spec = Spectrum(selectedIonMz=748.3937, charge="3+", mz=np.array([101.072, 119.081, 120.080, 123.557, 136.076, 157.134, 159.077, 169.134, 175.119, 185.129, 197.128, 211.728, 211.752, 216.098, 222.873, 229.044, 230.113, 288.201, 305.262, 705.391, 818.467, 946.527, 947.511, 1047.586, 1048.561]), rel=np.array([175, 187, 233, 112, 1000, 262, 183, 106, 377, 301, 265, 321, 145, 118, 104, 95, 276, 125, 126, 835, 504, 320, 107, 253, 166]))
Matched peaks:
101.072,imm Q
120.080,imm F
136.076,imm Y
157.134,AI-CO internal
159.077,b(2)
175.119,y(1)
185.129,AI internal
216.098,SQ internal
230.113,TQ internal
288.201,y(2)
705.391,y(6)
818.467,y(7)
946.527,y(8)
1047.586,y(9)
Proposed sequence: ASYGSSNFVVAITQLSQTTLR [90%]
Calculated monoisotopic mass: 2242.1594 Da
Mass error: -0.0 ppm
Intensity explained: 74%
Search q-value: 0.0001
Source protein: Membrane protease subunits, stomatin/prohibitin homologs (H16_A2036, Q0KA35)
Protein positions: 102-122
Neutral mass: 2242.159 Da
Order not fixed by the main ion series: A1-S2, Y3-I12, S16-T19

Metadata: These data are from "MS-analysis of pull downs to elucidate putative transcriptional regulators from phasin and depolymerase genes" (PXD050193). The specimen is from Cupriavidus necator H16. Sample details: strain: Re2058/pCB113 (derived from H16); material: promoter pull-down eluate from crude protein extract; medium: mineral salts medium with canola oil and urea; treatment: promoter DNA pull-down. For digestion, trypsin was used. Measured on Q Exactive HF. These are deconvoluted peaks, so an ion of higher charge, the precursor included, can appear at its 1+ m/z.